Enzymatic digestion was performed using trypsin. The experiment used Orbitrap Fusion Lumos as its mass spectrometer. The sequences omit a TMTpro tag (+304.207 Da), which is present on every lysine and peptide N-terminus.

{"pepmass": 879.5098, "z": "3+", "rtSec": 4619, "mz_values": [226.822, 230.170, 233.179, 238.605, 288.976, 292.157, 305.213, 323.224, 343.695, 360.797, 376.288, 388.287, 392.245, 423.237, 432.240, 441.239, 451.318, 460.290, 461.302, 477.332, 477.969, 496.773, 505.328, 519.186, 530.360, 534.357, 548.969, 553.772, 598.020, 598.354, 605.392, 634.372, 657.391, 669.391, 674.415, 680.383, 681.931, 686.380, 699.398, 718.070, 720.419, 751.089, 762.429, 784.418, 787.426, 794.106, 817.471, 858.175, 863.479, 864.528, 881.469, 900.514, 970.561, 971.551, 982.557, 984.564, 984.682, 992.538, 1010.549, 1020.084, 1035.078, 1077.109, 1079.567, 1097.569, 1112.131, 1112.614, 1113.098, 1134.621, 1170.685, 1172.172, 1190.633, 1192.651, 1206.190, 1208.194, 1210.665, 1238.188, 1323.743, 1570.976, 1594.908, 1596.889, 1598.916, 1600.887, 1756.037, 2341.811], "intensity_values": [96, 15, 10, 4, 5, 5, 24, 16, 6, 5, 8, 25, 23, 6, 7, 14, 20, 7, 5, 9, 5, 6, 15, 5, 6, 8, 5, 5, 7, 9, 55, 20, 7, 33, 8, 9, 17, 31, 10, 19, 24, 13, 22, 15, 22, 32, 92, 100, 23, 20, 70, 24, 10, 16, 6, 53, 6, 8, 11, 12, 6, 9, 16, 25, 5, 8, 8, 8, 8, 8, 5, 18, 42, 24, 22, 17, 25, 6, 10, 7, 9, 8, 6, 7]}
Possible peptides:
1. SIEQTFSIIKPN(+0.98)AM(+15.99)K 0.99
Mods: deamidation on N12 and oxidation on M14
Molecular formula: C100[13C]21H201N21[15N]6O34S
Precursor error: -0.0 ppm
Share of listed intensity explained: 53%
Taxon: Bdellovibrio bacteriovorus
Residues the ladder does not order: none
Interpreted peaks:
* 305.213 = cleaved tag
* 392.245 = b1
* 441.239 = y5²⁺
* 451.318 = y1
* 477.332 = a2
* 505.328 = b2
* 534.357 = y2-CH4SO
* 598.354 = y2
* 605.392 = y3-CH4SO
* 634.372 = b3
* 657.391 = y6²⁺
* 669.391 = y3
* 720.419 = y4-CH4SO
* 762.429 = b4
* 784.418 = y4
* 817.471 = y5-CH4SO
* 858.175 = precursor-CH4SO³⁺
* 863.479 = b5
* 881.469 = y5
* 984.564 = b12²⁺
* 992.538 = b6-H2O
* 1010.549 = b6
* 1020.084 = b13²⁺
* 1079.567 = b7-H2O
* 1097.569 = b7
* 1192.651 = b8-H2O
* 1210.665 = b8
* 1323.743 = b9
* 1756.037 = b10